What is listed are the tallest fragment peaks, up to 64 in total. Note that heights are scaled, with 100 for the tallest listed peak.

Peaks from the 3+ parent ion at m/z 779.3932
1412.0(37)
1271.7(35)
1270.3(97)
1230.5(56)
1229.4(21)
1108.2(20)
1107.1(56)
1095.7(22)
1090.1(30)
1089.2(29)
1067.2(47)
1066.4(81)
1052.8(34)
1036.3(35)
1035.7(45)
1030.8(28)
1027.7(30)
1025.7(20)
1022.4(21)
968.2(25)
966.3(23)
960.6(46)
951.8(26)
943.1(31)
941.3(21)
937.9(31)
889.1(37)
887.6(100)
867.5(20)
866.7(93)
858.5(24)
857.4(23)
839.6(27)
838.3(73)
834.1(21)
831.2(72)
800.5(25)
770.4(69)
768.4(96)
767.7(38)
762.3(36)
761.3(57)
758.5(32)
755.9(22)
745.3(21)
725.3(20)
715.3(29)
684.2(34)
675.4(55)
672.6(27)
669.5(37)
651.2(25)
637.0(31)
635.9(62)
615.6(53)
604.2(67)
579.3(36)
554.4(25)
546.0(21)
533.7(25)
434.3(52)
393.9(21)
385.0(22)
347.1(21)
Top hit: SQFQLGNNAFYGGNYIQSVTK (fairly confident)
PTMs: none
Precursor error: +14.7 ppm
Neutral mass: 2335.158 Da
Order not fixed by the main ion series: S1-L5, G6-N8, A9-F10, G12-N14, V19-T20
Explained peaks: [(887.6, "b(16)++"), (1270.3, "b(11)+"), (866.7, "y(16)++"), (1066.4, "y(10)+"), (838.3, "y(7)+"), (831.2, "b(15)++"), (604.2, "b(5)+"), (635.9, "b(11)++"), (675.4, "y(6)+"), (615.6, "y(11)++"), (434.3, "y(4)+"), (1067.2, "y(10)+ iso1"), (889.1, "b(8)+"), (1089.2, "b(10)-H2O+"), (715.3, "y(13)-H2O++"), (951.8, "b(17)++"), (533.7, "y(10)++"), (554.4, "b(10)++"), (1095.7, "b(20)++"), (1229.4, "y(11)+"), (347.1, "y(3)+")]

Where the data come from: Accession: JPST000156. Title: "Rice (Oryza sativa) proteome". organism=Oryza sativa. Conditions of this sample: material: undifferentiated cultured cells; extract: tryptic digest; fraction: IEF fraction 5. enzyme=trypsin. Instrument of acquisition: LTQ Orbitrap. Fragment tolerance: 0.5 m/z.